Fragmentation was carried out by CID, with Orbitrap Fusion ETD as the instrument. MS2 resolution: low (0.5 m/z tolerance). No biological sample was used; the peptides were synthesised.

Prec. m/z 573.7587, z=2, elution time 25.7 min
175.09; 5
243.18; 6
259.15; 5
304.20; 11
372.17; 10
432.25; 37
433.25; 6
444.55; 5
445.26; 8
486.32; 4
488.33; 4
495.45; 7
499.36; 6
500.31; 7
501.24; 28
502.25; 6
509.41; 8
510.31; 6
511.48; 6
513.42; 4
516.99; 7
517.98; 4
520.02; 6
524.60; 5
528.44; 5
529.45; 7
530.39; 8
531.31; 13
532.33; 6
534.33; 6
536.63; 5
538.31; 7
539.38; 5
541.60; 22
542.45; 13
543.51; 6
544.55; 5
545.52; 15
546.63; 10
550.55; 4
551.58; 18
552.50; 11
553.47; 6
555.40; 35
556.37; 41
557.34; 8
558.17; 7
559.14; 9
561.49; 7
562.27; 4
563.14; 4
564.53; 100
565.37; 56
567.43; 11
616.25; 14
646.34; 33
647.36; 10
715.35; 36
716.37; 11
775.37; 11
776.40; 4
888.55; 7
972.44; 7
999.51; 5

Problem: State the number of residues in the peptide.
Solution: 9 residues in total.

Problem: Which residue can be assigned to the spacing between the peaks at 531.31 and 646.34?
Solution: Difference 115.03, in line with aspartate (D) (residue mass 115.03).

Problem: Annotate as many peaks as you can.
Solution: y1 +R at 175.09 | y2 +E at 304.20 | y3 +Q at 432.25 | y4 +V at 531.31 | y5 +D at 646.34 | y6 +E at 775.37 | y7 +L at 888.55 | b2 +(pyro)-QM(ox) at 259.15 | b3 +L at 372.17 | b4 +E at 501.24 | b5 +D at 616.25 | b6 +V at 715.35 | b8 +QE at 972.44 | precursor-H2O 2+ at 564.53 | y3 13C at 433.25 | b4 13C at 502.25 | y4 13C at 532.33 | y5 13C at 647.36 | b6 13C at 716.37 | y6 13C at 776.40

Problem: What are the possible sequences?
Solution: (pyro)-QM(ox)LEDVQER, high

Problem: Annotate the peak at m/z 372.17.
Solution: What appears at m/z 372.17 is b3, namely the first 3 residues (QML), charge 1+.

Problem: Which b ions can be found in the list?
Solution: b2, b3, b4, b5, b6 and b8.

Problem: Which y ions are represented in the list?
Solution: y1, y2, y3, y4, y5, y6 and y7.

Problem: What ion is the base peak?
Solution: m/z 564.53 is precursor-H2O 2+: the whole peptide after loss of water.